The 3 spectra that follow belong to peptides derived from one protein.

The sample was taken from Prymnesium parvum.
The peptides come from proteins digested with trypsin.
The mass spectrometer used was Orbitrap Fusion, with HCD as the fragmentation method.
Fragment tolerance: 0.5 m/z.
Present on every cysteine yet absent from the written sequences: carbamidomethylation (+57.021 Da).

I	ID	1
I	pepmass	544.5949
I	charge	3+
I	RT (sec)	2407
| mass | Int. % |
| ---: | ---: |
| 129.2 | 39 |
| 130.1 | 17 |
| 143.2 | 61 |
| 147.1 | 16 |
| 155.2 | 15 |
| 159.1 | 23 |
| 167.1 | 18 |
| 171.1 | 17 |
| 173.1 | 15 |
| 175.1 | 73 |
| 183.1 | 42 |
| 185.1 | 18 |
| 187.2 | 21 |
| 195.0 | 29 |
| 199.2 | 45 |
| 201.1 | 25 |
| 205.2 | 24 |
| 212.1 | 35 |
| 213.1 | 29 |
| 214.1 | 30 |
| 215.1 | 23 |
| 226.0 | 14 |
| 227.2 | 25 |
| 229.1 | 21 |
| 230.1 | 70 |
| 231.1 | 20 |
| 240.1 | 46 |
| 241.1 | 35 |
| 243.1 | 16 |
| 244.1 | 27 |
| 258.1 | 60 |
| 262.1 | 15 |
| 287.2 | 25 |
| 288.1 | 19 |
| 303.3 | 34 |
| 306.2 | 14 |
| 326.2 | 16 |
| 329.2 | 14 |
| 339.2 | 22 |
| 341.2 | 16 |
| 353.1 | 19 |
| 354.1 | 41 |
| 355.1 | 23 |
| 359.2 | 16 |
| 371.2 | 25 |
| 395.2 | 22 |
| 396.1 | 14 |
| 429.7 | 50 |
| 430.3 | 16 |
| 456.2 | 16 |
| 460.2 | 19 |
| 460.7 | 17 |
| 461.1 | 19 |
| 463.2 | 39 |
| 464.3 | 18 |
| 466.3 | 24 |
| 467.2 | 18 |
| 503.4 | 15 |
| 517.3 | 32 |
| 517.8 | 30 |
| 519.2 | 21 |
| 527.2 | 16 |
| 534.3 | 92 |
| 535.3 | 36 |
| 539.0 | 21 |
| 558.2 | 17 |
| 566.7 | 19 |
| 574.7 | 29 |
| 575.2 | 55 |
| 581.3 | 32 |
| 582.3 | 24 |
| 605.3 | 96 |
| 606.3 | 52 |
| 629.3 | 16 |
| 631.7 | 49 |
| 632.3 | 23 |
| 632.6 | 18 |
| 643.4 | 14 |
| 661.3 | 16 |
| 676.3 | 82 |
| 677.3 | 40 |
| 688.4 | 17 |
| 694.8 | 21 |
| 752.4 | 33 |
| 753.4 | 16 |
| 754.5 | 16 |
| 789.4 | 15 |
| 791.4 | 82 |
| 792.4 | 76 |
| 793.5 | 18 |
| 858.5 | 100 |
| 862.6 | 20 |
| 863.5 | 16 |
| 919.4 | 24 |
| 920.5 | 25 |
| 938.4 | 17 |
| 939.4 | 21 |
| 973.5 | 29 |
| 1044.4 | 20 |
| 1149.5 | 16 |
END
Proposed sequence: QELLDNGADAAACKR (secure, 99%)
Explained peaks: 175.1 is y1 | 303.3 is y2 | 463.2 is y3 | 534.3 is y4 | 605.3 is y5 | 676.3 is y6 | 791.4 is y7 | 919.4 is y9 | 460.2 is y9^2 | 517.3 is y10^2 | 575.2 is y11^2 | 631.7 is y12^2 | 752.4 is y14^2 | 258.1 is b2 | 371.2 is b3 | 354.1 is b3-NH3 | 466.3 is b4-H2O | 581.3 is b5-H2O | 938.4 is b9-H2O | 230.1 is a2 | 456.2 is a4 | 535.3 is y4 iso1 | 677.3 is y6 iso1

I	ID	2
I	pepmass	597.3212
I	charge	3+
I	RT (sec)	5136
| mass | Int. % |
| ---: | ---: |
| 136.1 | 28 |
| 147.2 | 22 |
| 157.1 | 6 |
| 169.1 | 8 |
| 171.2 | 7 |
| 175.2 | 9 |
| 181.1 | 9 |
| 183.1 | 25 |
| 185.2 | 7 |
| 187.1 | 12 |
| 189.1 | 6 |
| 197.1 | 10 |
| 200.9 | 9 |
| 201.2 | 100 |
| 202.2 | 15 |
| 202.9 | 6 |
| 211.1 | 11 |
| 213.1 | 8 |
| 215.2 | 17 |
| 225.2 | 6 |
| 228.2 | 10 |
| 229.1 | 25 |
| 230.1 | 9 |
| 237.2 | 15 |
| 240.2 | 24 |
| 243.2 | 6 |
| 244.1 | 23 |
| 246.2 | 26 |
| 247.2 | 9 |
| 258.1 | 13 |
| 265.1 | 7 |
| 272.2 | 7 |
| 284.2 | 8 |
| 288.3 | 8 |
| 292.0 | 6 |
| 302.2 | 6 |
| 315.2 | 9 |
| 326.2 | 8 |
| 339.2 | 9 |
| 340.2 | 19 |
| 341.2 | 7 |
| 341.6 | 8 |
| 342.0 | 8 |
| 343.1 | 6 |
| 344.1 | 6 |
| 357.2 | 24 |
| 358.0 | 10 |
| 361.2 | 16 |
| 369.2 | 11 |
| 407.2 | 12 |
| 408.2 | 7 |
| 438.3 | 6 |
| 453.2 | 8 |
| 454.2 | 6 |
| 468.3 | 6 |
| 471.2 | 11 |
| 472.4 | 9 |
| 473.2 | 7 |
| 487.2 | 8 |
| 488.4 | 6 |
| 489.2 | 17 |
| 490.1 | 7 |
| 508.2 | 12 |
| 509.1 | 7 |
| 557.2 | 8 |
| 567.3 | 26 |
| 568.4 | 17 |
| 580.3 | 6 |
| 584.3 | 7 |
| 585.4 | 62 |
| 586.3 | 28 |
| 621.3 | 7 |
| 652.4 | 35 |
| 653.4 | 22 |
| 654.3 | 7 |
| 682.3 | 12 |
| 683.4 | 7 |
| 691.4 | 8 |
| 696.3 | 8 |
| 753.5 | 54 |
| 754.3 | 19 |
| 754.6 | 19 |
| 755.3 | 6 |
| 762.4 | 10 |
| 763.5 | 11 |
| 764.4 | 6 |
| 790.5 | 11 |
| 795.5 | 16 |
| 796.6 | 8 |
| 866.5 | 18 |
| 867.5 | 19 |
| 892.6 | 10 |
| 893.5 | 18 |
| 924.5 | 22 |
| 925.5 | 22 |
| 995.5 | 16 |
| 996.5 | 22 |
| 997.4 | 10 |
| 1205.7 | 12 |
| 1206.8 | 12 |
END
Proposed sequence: DLEKVPIEITYQDVK (secure, 99%)
Explained peaks: 147.2 is y1 | 246.2 is y2 | 361.2 is y3 | 181.1 is y3^2 | 489.2 is y4 | 652.4 is y5 | 753.5 is y6 | 866.5 is y7 | 995.5 is y8 | 1205.7 is y10 | 229.1 is b2 | 585.4 is b5 | 682.3 is b6 | 795.5 is b7 | 924.5 is b8 | 228.2 is y2-H2O | 344.1 is y3-NH3 | 211.1 is b2-H2O | 340.2 is b3-H2O | 468.3 is b4-H2O | 567.3 is b5-H2O | 201.2 is a2 | 136.1 is immonium Y | 490.1 is y4 iso1 | 586.3 is b5 iso1 | 683.4 is b6 iso1 | 754.3 is y6 iso1 | 796.6 is b7 iso1

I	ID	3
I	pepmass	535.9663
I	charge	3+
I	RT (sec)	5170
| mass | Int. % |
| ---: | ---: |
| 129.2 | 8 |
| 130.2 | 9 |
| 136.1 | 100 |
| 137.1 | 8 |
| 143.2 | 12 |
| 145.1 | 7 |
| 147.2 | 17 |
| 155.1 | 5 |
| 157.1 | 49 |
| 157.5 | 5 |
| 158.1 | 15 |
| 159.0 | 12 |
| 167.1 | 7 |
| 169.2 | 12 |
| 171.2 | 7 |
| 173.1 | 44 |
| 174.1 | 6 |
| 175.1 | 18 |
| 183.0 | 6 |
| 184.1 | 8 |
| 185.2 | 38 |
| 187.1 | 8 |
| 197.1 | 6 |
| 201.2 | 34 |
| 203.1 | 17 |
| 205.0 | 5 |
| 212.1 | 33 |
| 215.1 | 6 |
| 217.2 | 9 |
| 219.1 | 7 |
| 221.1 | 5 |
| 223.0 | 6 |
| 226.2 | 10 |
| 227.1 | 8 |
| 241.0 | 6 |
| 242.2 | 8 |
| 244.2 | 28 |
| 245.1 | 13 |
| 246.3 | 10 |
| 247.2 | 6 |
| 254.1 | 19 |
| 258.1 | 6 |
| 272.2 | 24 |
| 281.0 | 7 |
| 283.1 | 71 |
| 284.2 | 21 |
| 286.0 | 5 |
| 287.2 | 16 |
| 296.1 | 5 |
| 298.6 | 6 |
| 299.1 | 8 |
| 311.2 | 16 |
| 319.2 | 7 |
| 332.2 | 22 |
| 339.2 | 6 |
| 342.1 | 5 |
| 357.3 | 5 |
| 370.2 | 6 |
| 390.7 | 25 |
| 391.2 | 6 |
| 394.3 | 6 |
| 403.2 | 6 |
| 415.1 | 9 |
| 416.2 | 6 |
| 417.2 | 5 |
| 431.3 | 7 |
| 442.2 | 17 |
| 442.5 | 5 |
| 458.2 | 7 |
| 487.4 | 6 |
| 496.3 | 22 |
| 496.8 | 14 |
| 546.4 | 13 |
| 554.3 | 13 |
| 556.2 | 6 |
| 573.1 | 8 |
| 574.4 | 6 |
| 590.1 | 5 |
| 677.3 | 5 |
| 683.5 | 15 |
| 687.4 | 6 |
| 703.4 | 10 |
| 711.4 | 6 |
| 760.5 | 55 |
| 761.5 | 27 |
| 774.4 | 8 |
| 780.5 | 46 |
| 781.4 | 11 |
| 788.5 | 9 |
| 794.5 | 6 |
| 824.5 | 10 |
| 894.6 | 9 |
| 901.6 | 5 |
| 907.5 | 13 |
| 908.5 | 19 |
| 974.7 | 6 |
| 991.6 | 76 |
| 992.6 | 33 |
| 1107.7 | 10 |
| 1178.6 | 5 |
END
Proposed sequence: LASLMVPNPPKWPR (secure, 99%)
Explained peaks: 175.1 is y1 | 458.2 is y3 | 683.5 is y5 | 780.5 is y6 | 894.6 is y7 | 991.6 is y8 | 496.3 is y8^2 | 711.4 is y12^2 | 185.2 is b2 | 244.2 is a3 | 157.1 is a2 or y1-H2O | 254.1 is b3-H2O or y2-H2O | 272.2 is y2 or b3 | 781.4 is y6 iso1 | 992.6 is y8 iso1

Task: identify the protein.
Acetyl-CoA carboxylase (AB1Y20_014521, A0AB34IBJ9).